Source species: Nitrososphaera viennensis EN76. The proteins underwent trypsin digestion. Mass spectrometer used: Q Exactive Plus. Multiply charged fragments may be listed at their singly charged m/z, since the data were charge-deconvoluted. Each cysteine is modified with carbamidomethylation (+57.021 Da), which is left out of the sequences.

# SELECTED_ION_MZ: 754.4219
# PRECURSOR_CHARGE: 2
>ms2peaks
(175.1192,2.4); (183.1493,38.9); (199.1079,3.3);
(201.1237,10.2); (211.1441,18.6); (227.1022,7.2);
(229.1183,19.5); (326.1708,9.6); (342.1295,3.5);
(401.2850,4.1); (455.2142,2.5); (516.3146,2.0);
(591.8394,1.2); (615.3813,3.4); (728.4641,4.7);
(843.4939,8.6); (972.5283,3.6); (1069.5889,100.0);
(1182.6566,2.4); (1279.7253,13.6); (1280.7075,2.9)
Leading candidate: VEPLPEDIVDLIR
Reliability: 99%
Alternatives: nothing close
Molecular formula: C68H114N16O22; Monoisotopic mass: 1506.8294 Da; Share of listed intensity explained: 98%; Cleavages seen: 10 of 12; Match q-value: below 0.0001; Protein: Elongation factor 2 (fusA, A0A060HQK7); Organism: Nitrososphaera viennensis; Observed mass: 1506.829 Da
Matched peaks:
y1 +R 175.1192
y3 +LI 401.2850
y4 +D 516.3146
y5 +V 615.3813
y6 +I 728.4641
y7 +D 843.4939
y8 +E 972.5283
y9 +P 1069.5889
y10++ +L 591.8394
y11 +P 1279.7253
b2 +VE 229.1183
b3 +P 326.1708
a2 201.1237
internal PL-CO 183.1493
internal EP-CO 199.1079
internal PL 211.1441
internal EP 227.1022
internal PED 342.1295
internal LPED 455.2142